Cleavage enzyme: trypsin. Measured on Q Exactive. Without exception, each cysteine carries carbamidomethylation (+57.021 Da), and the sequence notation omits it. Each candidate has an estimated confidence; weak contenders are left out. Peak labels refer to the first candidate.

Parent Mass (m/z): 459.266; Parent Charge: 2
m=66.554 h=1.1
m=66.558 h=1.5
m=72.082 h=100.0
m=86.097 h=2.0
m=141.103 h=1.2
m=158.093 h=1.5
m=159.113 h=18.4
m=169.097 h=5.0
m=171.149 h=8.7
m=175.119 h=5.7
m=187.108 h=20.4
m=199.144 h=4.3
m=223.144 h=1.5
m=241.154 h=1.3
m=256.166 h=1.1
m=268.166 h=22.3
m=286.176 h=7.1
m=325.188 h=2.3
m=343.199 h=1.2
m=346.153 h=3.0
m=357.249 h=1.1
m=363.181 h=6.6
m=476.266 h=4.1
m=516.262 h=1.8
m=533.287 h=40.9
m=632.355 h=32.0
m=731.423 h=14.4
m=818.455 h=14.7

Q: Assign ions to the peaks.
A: y1 = 175.119; y3 = 363.181; y4 = 476.266; y5 = 533.287; y6 = 632.355; y7 = 731.423; y8 = 818.455; b2 = 187.108; b3 = 286.176; y1-17 = 158.093; y3-17 = 346.153; y5-17 = 516.262; b2-18 = 169.097; b3-18 = 268.166; a2 = 159.113; int. VV-28 = 171.149; int. VV = 199.144; int. VVG = 256.166; int. SVVG = 343.199; imm. V = 72.082; imm. L/I = 86.097

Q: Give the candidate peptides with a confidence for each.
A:
* VSVVGIGMR | almost certain

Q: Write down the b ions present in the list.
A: b2 and b3.

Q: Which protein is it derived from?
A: Aspartokinase (Pden_0862, A1B0C9), residues 355 to 363.

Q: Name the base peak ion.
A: m/z 72.082 is assigned as imm. V, that is, the immonium ion of valine.